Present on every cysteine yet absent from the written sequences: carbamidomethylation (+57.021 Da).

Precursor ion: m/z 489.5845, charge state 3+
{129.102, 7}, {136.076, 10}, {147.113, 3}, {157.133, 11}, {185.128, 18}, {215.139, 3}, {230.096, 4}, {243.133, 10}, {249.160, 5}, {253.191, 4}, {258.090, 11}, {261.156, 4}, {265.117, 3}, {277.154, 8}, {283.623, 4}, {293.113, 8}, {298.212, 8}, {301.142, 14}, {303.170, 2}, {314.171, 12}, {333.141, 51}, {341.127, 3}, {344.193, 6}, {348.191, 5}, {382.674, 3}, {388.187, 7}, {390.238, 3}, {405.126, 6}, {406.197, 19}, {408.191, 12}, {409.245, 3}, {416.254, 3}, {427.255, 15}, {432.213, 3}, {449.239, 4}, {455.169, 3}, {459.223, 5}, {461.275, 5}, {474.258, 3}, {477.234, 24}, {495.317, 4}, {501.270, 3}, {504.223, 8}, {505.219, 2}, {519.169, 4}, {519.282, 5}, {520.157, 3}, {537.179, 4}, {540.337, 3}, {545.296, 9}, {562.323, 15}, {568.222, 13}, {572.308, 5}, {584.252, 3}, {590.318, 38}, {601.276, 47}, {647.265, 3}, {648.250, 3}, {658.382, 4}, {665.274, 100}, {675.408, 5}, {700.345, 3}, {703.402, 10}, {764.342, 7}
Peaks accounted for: y(1) +K at 147.113; y(2) +N at 261.156; y(3) +M(ox) at 408.191; y(4) +C at 568.222; y(5) +P at 665.274; y(5)++ at 333.141; y(6) +V at 764.342; y(6)++ at 382.674; b(2) +LA at 185.128; b(3) +L at 298.212; b(4) +E at 427.255; b(5) +Y at 590.318; b(6) +I at 703.402; y(1)-H2O at 129.102; y(3)-CH4SO at 344.193; y(4)-CH4SO at 504.223; y(5)-CH4SO at 601.276; y(5)-NH3 at 648.250; y(5)-CH4SO++ at 301.142; y(6)-CH4SO at 700.345; b(4)-H2O at 409.245; b(5)-H2O at 572.308; a(2) at 157.133; a(5) at 562.323; a(6) at 675.408; int. LE-CO at 215.139; int. PC-CO at 230.096; int. LE at 243.133; int. YI-CO at 249.160; int. PC at 258.090; int. EY-CO at 265.117; int. YI at 277.154; int. EY at 293.113; int. ALE at 314.171; int. LEY-H2O at 388.187; int. PCM(ox) at 405.126; int. LEY at 406.197; int. ALEY at 477.234; int. PCM(ox)N at 519.169; int. LEYI at 519.282; Y immonium at 136.076
Likeliest peptide: LALEYIVPCM(ox)NK (0.99)
Formula: C65H107N15O19S2
Precursor mass error: +0.5 ppm
Matched intensity: 87%
Cleavages seen: 10 of 11
Species: Homo sapiens
Precursor neutral mass: 1465.732 Da
Order not shown by the fragments: L1-A2

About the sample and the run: organism=Homo sapiens. The sample: strain: HEK293T; medium: DMEM with 10% fetal calf serum and 2 mM glutamine; method: Q Exactive, HCD, label-free. Digested with trypsin. The technique used to fragment the peptides was HCD.